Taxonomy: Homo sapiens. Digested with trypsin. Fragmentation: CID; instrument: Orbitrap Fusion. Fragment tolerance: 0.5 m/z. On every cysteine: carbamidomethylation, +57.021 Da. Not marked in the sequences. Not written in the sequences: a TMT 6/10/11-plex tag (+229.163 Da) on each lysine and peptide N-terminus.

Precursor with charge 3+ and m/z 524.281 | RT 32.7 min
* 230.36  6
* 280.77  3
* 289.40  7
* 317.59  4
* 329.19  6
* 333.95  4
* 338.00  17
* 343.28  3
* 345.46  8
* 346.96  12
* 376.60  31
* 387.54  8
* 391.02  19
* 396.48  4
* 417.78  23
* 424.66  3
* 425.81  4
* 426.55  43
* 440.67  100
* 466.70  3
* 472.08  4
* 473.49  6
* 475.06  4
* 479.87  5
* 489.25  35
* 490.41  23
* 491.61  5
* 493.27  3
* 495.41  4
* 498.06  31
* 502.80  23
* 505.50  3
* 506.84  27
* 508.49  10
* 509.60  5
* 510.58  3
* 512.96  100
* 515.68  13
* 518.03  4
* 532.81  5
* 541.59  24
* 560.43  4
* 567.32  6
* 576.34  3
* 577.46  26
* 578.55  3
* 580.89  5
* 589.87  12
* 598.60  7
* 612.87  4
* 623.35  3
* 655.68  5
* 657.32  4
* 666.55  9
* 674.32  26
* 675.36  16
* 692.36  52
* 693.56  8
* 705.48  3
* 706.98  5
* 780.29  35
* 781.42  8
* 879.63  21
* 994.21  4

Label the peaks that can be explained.
376.60	y1
577.46	y3
692.36	y4
346.96	y4²⁺
396.48	y5²⁺
343.28	b1
666.55	b3
780.29	b4
391.02	b4²⁺
879.63	b5
440.67	b5²⁺
498.06	b6²⁺
541.59	b7²⁺
560.43	y3-NH3
338.00	y4-H2O²⁺
578.55	y3+i
693.56	y4+i
781.42	b4+i

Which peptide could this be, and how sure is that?
LYCNVDSNK (confidence 0.99)

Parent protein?
Exosome complex component 10 (EXOSC10, Q01780), residues 409 to 417.

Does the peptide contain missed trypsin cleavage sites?
There are none.